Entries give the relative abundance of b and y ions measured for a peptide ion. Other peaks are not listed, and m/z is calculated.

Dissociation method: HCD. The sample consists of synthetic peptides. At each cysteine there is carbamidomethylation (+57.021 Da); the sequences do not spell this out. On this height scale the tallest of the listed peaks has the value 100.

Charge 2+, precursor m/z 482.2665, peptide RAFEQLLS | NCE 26
106.050 -> I=3 y1;
219.134 -> I=10 y2;
316.661 -> I=15 b5²⁺;
373.203 -> I=11 b6²⁺;
504.257 -> I=5 b4;
632.315 -> I=52 b5;
745.399 -> I=100 b6;
858.483 -> I=8 b7

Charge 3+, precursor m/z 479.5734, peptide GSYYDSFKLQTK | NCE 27
145.061 -> I=17 b2;
147.113 -> I=5 y1;
248.160 -> I=6 y2;
309.203 -> I=1 y5²⁺;
376.219 -> I=3 y3;
382.737 -> I=2 y6²⁺;
426.253 -> I=14 y7²⁺;
483.766 -> I=29 y8²⁺;
489.303 -> I=9 y4;
565.298 -> I=100 y9²⁺;
617.398 -> I=7 y5;
646.830 -> I=79 y10²⁺;
690.346 -> I=1 y11²⁺;
764.466 -> I=3 y6;
851.499 -> I=6 y7;
966.525 -> I=12 y8;
1129.589 -> I=2 y9

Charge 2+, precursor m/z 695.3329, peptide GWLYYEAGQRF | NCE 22
166.086 -> I=2 y1;
244.108 -> I=93 b2;
322.187 -> I=10 y2;
357.192 -> I=75 b3;
435.709 -> I=2 y7²⁺;
450.246 -> I=7 y3;
507.267 -> I=36 y4;
517.241 -> I=6 y8²⁺;
520.255 -> I=23 b4;
573.783 -> I=22 y9²⁺;
578.305 -> I=36 y5;
612.793 -> I=17 b10²⁺;
666.822 -> I=2 y10²⁺;
683.319 -> I=13 b5;
707.347 -> I=51 y6;
812.361 -> I=10 b6;
870.410 -> I=96 y7;
883.398 -> I=11 b7;
940.420 -> I=2 b8;
1033.474 -> I=100 y8;
1068.479 -> I=3 b9;
1146.558 -> I=38 y9

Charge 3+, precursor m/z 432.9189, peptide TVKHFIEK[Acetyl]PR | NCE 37
175.119 -> I=89 y1;
201.123 -> I=9 b2;
272.172 -> I=43 y2;
442.277 -> I=40 y3;
466.277 -> I=29 b4;
484.769 -> I=32 y7²⁺;
571.320 -> I=94 y4;
613.346 -> I=7 b5;
684.404 -> I=66 y5;
831.472 -> I=100 y6;
968.531 -> I=16 y7

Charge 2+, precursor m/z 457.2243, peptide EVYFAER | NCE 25
175.119 -> I=9 y1;
229.118 -> I=18 b2;
261.637 -> I=6 y4²⁺;
304.162 -> I=15 y2;
343.169 -> I=34 y5²⁺;
375.199 -> I=90 y3;
392.182 -> I=2 b3;
522.267 -> I=87 y4;
685.330 -> I=100 y5;
784.399 -> I=2 y6

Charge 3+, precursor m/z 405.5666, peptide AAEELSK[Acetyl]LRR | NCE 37
143.081 -> I=44 b2;
175.119 -> I=60 y1;
222.656 -> I=2 y3²⁺;
272.124 -> I=2 b3;
307.708 -> I=8 y4²⁺;
331.220 -> I=3 y2;
351.224 -> I=52 y5²⁺;
407.767 -> I=85 y6²⁺;
444.304 -> I=4 y3;
472.288 -> I=75 y7²⁺;
536.809 -> I=100 y8²⁺;
572.328 -> I=52 y9²⁺;
614.410 -> I=3 y4;
701.442 -> I=9 y5;
814.526 -> I=3 y6;
943.568 -> I=1 y7

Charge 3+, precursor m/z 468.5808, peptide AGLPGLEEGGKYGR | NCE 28
242.150 -> I=4 b3;
319.174 -> I=3 y6²⁺;
383.696 -> I=2 y7²⁺;
395.204 -> I=3 y3;
448.217 -> I=3 y8²⁺;
504.759 -> I=5 y9²⁺;
505.269 -> I=2 b11²⁺;
533.270 -> I=20 y10²⁺;
580.320 -> I=1 y5;
581.796 -> I=100 y11²⁺;
637.342 -> I=6 y6;
638.351 -> I=3 b7;
666.849 -> I=2 y13²⁺;
766.384 -> I=5 y7;
767.393 -> I=2 b8;
895.427 -> I=5 y8;
1008.511 -> I=1 y9;
1065.532 -> I=2 y10

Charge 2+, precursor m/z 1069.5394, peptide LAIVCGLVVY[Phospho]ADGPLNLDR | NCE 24
175.119 -> I=11 y1;
298.213 -> I=22 b3;
397.281 -> I=23 b4;
403.230 -> I=10 y3;
557.312 -> I=9 b5;
614.333 -> I=12 b6;
727.410 -> I=64 y6;
784.431 -> I=50 y7;
826.486 -> I=52 b8;
871.403 -> I=42 y15²⁺;
899.458 -> I=32 y8;
920.937 -> I=34 y16²⁺;
925.554 -> I=12 b9;
970.495 -> I=38 y9;
977.479 -> I=9 y17²⁺;
1168.584 -> I=11 b10;
1213.525 -> I=100 y10;
1312.593 -> I=93 y11;
1354.648 -> I=10 b12;
1411.662 -> I=78 y12;
1581.767 -> I=40 y14;
1741.798 -> I=23 y15

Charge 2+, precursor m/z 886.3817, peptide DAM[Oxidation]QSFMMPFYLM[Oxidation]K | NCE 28
147.113 -> I=20 y1;
294.148 -> I=28 y2;
334.107 -> I=30 b3;
407.232 -> I=30 y3;
462.165 -> I=14 b4;
549.197 -> I=30 b5;
570.296 -> I=21 y4;
696.266 -> I=7 b6;
793.350 -> I=7 y12²⁺;
814.417 -> I=100 y6;
827.306 -> I=16 b7;
945.457 -> I=42 y7;
958.347 -> I=13 b8;
1076.498 -> I=37 y8;
1223.566 -> I=30 y9;
1310.598 -> I=20 y10

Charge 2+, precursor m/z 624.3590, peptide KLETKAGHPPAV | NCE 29
242.186 -> I=4 b2;
286.176 -> I=12 y3;
371.229 -> I=6 b3;
383.229 -> I=100 y4;
439.248 -> I=1 y9²⁺;
472.277 -> I=2 b4;
481.775 -> I=8 b9²⁺;
503.769 -> I=6 y10²⁺;
520.288 -> I=1 y5;
530.301 -> I=5 b10²⁺;
560.311 -> I=14 y11²⁺;
565.819 -> I=14 b11²⁺;
577.309 -> I=3 y6;
600.372 -> I=6 b5;
648.346 -> I=8 y7;
671.409 -> I=3 b6;
728.430 -> I=3 b7;
776.441 -> I=4 y8;
865.489 -> I=53 b8;
877.489 -> I=9 y9;
962.542 -> I=5 b9;
1006.532 -> I=13 y10;
1119.616 -> I=6 y11

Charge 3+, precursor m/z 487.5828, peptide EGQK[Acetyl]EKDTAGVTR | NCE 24
175.119 -> I=2 y1;
188.121 -> I=1 y3²⁺;
216.632 -> I=4 y4²⁺;
252.150 -> I=7 y5²⁺;
276.167 -> I=12 y2;
302.674 -> I=4 y6²⁺;
375.235 -> I=11 y3;
424.235 -> I=11 y8²⁺;
429.204 -> I=1 b7²⁺;
432.257 -> I=100 y4;
485.235 -> I=1 b4;
488.757 -> I=16 y9²⁺;
503.294 -> I=41 y5;
515.246 -> I=1 b9²⁺;
573.809 -> I=23 y10²⁺;
604.341 -> I=9 y6;
614.278 -> I=1 b5;
637.839 -> I=4 y11²⁺;
666.349 -> I=5 y12²⁺;
719.368 -> I=7 y7;
857.400 -> I=1 b7

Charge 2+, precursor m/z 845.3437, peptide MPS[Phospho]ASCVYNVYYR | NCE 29
175.119 -> I=15 y1;
229.101 -> I=14 b2;
338.182 -> I=23 y2;
396.099 -> I=12 b3;
467.136 -> I=6 b4;
501.246 -> I=45 y3;
554.168 -> I=7 b5;
568.763 -> I=7 y8²⁺;
600.314 -> I=19 y4;
714.357 -> I=43 y5;
779.823 -> I=88 y12²⁺;
877.420 -> I=100 y6;
976.489 -> I=38 y7;
1090.373 -> I=6 b9;
1136.519 -> I=52 y8;
1223.551 -> I=46 y9;
1294.589 -> I=23 y10

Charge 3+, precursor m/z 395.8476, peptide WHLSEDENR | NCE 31
175.119 -> I=35 y1;
289.162 -> I=86 y2;
324.146 -> I=100 b2;
418.204 -> I=71 y3;
437.230 -> I=44 b3;
524.262 -> I=15 b4;
533.231 -> I=72 y4;
653.304 -> I=6 b5;
662.274 -> I=6 y5;
749.306 -> I=2 y6;
768.331 -> I=3 b6

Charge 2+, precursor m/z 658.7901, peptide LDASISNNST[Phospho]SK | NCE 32
147.113 -> I=6 y1;
229.118 -> I=90 b2;
234.145 -> I=9 y2;
300.155 -> I=24 b3;
387.187 -> I=21 b4;
502.191 -> I=3 y4;
616.234 -> I=6 y5;
730.277 -> I=17 y6;
815.389 -> I=6 b8;
817.309 -> I=100 y7;
902.421 -> I=5 b9;
930.393 -> I=29 y8;
1017.425 -> I=28 y9;
1088.462 -> I=27 y10;
1203.489 -> I=15 y11